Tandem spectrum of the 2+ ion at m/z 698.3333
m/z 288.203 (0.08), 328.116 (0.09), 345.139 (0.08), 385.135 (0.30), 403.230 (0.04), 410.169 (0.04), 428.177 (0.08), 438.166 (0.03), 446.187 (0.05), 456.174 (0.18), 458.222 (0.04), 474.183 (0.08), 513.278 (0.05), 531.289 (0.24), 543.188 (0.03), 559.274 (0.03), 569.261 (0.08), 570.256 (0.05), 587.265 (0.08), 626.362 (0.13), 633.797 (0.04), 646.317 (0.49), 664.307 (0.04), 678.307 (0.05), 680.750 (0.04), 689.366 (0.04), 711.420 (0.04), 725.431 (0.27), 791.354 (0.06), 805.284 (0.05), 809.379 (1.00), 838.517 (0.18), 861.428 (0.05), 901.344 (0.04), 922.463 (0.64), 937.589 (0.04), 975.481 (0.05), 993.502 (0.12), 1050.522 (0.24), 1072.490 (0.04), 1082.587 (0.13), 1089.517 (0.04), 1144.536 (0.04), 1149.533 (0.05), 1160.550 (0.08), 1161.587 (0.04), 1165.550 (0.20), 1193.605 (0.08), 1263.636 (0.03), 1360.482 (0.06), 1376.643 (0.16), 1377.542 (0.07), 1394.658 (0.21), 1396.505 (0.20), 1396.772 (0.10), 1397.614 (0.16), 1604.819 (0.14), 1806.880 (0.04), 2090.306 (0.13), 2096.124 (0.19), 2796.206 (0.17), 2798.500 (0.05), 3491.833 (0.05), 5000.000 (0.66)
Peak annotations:
y6: 809.38
y7: 922.46
y5: 646.32
b4-H2O: 385.14
y4: 531.29
y9: 1050.52
y10: 1165.55
b5-H2O: 456.17
y8: 993.50
b3-H2O: 328.12
b6-H2O: 569.26
y2: 288.20
int TDGA: 345.14
b6: 587.27
b5: 474.18
y4-H2O: 513.28
a5: 446.19
y11 2+: 633.80
y3: 403.23
a6: 559.27
Interpretation: ETDGALYDQDIR (90%)
Modifications: none | Error: +14.8 ppm | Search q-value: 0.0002

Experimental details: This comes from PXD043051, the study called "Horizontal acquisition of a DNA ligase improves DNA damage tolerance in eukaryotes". Sample source (organism): Adineta vaga. Experimental condition: material: whole animal soluble protein extract. The proteins were cleaved with trypsin. Instrument of acquisition: timsTOF Pro.